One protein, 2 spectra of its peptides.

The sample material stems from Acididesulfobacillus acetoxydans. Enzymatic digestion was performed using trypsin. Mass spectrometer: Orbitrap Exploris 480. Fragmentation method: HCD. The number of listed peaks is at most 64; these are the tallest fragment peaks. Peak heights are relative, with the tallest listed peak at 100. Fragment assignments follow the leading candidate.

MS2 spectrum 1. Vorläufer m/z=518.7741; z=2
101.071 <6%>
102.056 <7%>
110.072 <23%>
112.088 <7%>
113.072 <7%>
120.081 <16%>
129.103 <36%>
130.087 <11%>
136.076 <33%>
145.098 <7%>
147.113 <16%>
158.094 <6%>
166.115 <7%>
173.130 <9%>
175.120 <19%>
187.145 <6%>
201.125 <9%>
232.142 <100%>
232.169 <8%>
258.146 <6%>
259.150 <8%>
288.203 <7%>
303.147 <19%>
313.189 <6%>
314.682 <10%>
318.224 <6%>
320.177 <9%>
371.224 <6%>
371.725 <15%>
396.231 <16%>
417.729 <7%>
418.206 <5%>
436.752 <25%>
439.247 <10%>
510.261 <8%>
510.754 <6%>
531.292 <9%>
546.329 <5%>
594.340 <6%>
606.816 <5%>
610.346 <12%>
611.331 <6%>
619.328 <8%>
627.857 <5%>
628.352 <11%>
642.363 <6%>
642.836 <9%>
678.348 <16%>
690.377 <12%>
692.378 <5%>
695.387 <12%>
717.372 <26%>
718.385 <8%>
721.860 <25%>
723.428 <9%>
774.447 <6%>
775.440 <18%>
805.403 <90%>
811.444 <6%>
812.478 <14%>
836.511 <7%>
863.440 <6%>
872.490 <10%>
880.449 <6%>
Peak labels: {"y(1)": 175.120, "y(2)": 232.142, "y(4)": 418.206, "y(5)": 531.292, "y(6)": 717.372, "b(2)": 320.177, "b(5)": 690.377, "b(6)": 805.403, "y(1)-17": 158.094, "b(2)-17": 303.147, "precursor-17^2": 510.261, "imm R-17": 112.088, "imm Y": 136.076}
Match: YRWLADGR (0.99)

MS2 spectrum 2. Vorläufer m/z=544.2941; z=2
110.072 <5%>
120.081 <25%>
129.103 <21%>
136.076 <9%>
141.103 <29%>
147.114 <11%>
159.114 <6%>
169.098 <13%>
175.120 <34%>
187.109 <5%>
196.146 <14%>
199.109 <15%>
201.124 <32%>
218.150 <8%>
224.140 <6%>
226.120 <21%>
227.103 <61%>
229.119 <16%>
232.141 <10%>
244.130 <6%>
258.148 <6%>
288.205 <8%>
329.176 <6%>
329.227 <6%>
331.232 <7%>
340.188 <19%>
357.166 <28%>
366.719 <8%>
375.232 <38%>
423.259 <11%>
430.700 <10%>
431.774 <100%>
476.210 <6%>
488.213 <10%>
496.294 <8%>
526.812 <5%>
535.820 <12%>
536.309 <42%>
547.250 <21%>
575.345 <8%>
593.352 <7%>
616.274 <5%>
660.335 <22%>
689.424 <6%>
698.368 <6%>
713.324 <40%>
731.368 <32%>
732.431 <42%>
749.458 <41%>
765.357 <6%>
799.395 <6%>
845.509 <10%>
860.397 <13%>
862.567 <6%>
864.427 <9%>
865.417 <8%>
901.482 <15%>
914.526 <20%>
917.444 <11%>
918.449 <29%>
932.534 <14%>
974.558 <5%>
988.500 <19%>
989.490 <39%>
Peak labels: {"y(1)": 175.120, "y(2)": 232.141, "y(4)": 476.210, "y(5)": 547.250, "y(6)": 660.335, "y(7)": 731.368, "y(9)": 901.482, "y(10)": 988.500, "b(2)": 187.109, "b(3)": 244.130, "b(2)-18": 169.098, "b(3)-18": 226.120, "a(2)": 159.114}
Match: VSGLALAEDGR (0.99)
Another precursor seems to contribute: DIFPQTSSHG [z=2] - b(2) 229.119, y(5) 488.213, y(6) 616.274, y(7) 713.324, y(8) 860.397

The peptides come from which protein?
1-acylglycerophosphocholine O-acyltransferase (DEACI_0621, A0A8S0XB35).

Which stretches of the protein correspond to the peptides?
VSGLALAEDGR (12-22), YRWLADGR (126-133).

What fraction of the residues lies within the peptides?
The covered part amounts to 19 of 247 residues (8%).